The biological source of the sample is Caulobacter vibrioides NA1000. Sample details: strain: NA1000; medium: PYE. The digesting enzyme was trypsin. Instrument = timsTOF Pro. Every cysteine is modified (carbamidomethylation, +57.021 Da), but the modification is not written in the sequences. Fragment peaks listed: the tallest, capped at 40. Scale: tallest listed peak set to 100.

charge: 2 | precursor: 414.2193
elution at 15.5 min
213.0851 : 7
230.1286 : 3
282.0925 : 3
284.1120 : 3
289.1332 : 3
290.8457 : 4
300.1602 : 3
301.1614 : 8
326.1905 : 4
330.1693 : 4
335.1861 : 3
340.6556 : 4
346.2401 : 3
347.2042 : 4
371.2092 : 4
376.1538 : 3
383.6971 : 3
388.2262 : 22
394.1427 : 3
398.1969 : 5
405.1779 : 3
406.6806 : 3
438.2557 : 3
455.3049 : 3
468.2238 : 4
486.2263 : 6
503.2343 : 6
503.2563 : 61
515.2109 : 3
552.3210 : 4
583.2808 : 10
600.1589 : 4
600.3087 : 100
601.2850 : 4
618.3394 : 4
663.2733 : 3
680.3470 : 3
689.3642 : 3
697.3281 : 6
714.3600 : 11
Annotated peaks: 388.2262 [y(4)], 503.2563 [y(5) +D], 600.3087 [y(6) +P], 714.3600 [y(7) +N], 371.2092 [y(4)-NH3], 486.2263 [y(5)-NH3], 583.2808 [y(6)-NH3], 697.3281 [y(7)-NH3], 213.0851 [int PD]
Rank 1: LNPDAAAR
Confidence in the match: 0.99
Runners-up: none close
Monoisotopic mass: 826.4297 Da
Error: -6.8 ppm
Protein: DNA topoisomerase 4 subunit A (parC, O54478)
Precursor neutral mass: 826.424 Da
Residues the ladder does not order: A5-R8